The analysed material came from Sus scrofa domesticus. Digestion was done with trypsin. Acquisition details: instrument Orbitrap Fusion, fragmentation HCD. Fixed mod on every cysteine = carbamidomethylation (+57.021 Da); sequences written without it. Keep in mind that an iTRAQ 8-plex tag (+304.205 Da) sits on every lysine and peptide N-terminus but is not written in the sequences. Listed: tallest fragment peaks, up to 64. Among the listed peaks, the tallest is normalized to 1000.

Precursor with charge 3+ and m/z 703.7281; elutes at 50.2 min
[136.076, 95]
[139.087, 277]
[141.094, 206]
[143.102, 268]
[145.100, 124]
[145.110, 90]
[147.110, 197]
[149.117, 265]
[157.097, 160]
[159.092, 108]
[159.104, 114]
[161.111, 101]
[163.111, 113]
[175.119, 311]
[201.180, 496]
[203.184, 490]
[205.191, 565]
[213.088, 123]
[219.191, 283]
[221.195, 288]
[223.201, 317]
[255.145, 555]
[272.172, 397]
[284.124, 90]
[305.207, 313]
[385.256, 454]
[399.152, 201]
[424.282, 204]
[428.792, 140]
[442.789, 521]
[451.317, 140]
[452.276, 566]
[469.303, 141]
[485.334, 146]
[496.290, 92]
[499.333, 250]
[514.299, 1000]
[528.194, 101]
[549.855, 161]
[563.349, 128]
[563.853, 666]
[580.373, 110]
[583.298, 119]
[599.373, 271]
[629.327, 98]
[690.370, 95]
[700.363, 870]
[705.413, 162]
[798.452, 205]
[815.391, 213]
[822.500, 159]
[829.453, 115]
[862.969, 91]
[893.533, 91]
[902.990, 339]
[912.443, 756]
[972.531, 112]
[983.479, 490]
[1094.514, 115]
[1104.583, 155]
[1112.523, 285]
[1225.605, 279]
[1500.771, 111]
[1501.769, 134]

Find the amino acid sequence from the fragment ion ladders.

Precursor at m/z 703.7281 and 3+, hence neutral mass 2108.162 Da.

In the y series, reading runs from the C-terminus and begins at water plus a proton (19.018):
y1 175.119: +156.101 = R
y2 272.172: +97.053 = P
y3 385.256: +113.084 = L/I
y4 514.299: +129.043 = E
y5 629.327: +115.028 = D
y6 700.363: +71.036 = A
y7 815.391: +115.028 = D
y8 912.443: +97.052 = P
y9 983.479: +71.036 = A
y10 1112.523: +129.044 = E
y11 1225.605: +113.082 = L/I
Whole peptide (MH+) minus the last y ion: 883.56 = possibly F + K(+304.21), after taking off the terminal +304.21 (order not shown)

Result: {883.56}LEAPDADELPR, incomplete where a mass is shown. Any L could be I.

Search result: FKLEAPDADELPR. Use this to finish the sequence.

Gap 883.56 -> [iTRAQ8plex]-FK[iTRAQ8plex] (883.574)
The peptide's calculated mass is 2108.173 Da.

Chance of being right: 99%
Peak annotations:
* 175.119 = y1
* 213.088 = internal PD
* 255.145 = y2-NH3
* 272.172 = y2
* 284.124 = internal APD
* 385.256 = y3
* 399.152 = internal PDAD
* 424.282 = a1
* 442.789 = b2++
* 452.276 = b1
* 496.290 = y4-H2O
* 499.333 = b3++
* 514.299 = y4
* 528.194 = internal PDADE
* 563.853 = b4++
* 599.373 = b5++
* 629.327 = y5
* 700.363 = y6
* 705.413 = b7++
* 798.452 = b9++
* 815.391 = y7
* 829.453 = y12++
* 862.969 = b10++
* 912.443 = y8
* 983.479 = y9
* 1094.514 = y10-H2O
* 1112.523 = y10
* 1225.605 = y11